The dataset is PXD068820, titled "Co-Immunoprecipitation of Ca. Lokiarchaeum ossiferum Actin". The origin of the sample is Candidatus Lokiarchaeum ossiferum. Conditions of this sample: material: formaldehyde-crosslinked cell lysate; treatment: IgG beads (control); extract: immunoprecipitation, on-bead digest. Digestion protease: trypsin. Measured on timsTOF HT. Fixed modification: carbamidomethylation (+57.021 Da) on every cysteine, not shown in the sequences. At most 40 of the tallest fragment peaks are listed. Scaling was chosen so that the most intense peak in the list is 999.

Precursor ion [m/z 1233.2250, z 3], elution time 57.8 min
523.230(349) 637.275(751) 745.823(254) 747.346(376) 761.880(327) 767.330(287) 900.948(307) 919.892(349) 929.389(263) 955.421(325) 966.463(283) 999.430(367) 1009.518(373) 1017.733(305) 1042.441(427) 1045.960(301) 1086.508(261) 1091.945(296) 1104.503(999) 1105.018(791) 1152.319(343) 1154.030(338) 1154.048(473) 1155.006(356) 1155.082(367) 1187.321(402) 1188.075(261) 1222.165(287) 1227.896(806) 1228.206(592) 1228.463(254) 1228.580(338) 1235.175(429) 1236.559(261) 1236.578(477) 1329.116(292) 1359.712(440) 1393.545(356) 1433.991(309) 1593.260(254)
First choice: MYFLTAHHCGMGTASTAASIVVYWNYQNSTCR
Estimated confidence: 0.60
Also possible: none close
Labelled peaks: y4 523.23, y5 637.28, y11^2+ 745.82, y16^2+ 966.46, y8 1042.44, b20-H2O^2+ 1045.96, b21^2+ 1104.50, b22^2+ 1154.05